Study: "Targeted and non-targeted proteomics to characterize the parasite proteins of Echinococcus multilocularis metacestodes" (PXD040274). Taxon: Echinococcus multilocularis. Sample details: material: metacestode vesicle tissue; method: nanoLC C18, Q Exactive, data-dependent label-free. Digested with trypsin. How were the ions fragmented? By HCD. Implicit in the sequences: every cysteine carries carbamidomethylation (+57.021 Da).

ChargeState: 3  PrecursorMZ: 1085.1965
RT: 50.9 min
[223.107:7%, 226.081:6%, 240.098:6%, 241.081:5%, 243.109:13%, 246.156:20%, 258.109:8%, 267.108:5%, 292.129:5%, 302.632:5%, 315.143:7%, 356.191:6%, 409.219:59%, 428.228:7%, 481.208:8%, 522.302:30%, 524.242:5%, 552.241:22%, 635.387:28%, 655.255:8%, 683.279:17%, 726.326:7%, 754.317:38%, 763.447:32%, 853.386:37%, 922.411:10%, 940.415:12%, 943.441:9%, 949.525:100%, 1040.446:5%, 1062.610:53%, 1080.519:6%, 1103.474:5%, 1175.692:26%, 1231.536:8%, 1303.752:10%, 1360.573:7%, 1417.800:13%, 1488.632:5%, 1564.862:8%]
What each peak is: y2 (246.156), y3 (409.219), y4 (522.302), y5 (635.387), y6 (763.447), y7 (949.525), y8 (1062.610), y9 (1175.692), y10 (1303.752), y11 (1417.800), y12 (1564.862), b4 (481.208), b5 (552.241), b6 (683.279), b7 (754.317), b8 (853.386), b9 (940.415), b10 (1103.474), b11 (1231.536), b12 (1360.573), b13 (1488.632), b9-H2O (922.411), a5 (524.242), a7 (726.326), int. QE-H2O (240.098), int. QN (243.109), int. QE (258.109), int. EH (267.108), int. YQ (292.129), int. WQ (315.143), int. NQL (356.191), int. IWQ (428.228)
Leading candidate: VDEHAMAVSYQEQNSFNQLIWQLIYAR - 99%
Elemental formula: C146H217N39O44S
Calculated mass: 3252.5662 Da
Error: +0.4 ppm
Matched intensity: 92%
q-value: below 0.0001
Residues the ladder does not order: V1-H4, N14-S15, A26-R27